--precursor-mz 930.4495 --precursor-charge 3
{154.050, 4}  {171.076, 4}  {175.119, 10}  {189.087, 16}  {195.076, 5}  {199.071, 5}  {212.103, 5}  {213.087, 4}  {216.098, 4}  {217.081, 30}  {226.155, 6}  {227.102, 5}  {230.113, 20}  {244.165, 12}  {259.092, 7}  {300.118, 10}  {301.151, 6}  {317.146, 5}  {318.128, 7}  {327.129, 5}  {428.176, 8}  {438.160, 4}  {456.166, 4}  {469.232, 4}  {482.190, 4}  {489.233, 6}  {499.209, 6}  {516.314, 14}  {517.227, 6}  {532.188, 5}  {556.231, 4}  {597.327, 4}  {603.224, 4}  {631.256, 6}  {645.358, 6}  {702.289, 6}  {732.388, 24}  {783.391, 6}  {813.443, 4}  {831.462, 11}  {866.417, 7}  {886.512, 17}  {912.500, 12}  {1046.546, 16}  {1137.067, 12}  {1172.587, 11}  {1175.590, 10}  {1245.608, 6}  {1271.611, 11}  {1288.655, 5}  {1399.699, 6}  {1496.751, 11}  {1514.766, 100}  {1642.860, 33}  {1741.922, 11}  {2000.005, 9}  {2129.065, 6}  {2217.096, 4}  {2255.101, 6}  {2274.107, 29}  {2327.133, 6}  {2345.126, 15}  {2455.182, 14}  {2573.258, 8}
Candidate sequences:
  SETQAGSEEEVKPELESQVSEGSKPK: 0.99
Modifications: none | Monoisotopic mass: 2788.3250 Da | Precursor error: +0.6 ppm | Backbone bonds with an ion: 17 of 25 | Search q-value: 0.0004 | Observed mass: 2788.327 Da
Explained peaks: 189.09 [a_2], 199.07 [b_2-H2O], 212.10 [internal TQ-H2O], 216.10 [internal SQ], 217.08 [b_2], 226.16 [y_2-H2O], 227.10 [internal PE], 230.11 [internal TQ], 244.17 [y_2], 259.09 [internal EE], 300.12 [b_3-H2O], 301.15 [internal TQA], 318.13 [b_3], 428.18 [b_4-H2O], 469.23 [internal PELE], 489.23 [a_5], 499.21 [b_5-H2O], 516.31 [y_5], 517.23 [b_5], 556.23 [b_6-H2O], 645.36 [y_6], 732.39 [y_7], 813.44 [y_8-H2O], 831.46 [y_8], 1046.55 [y_10], 1137.07 [y_21(2+)], 1172.59 [y_22(2+)], 1175.59 [y_11], 1288.66 [y_12], 1399.70 [y_13-H2O], 1496.75 [y_14-H2O], 1514.77 [y_14], 1642.86 [y_15], 1741.92 [y_16], 2000.01 [y_18], 2129.07 [y_19], 2255.10 [y_21-H2O], 2327.13 [y_22-NH3], 2455.18 [y_23-NH3], 2573.26 [y_24]

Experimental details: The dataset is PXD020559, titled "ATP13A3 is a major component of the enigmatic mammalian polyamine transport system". The analysed material came from Cricetulus griseus. Conditions of this sample: strain: CHO cells; material: cells; extract: membrane fraction. Protein digestion was performed with trypsin. The mass spectrometer used for acquisition was Q Exactive HF. Note that fragments of known charge are reported as if singly charged.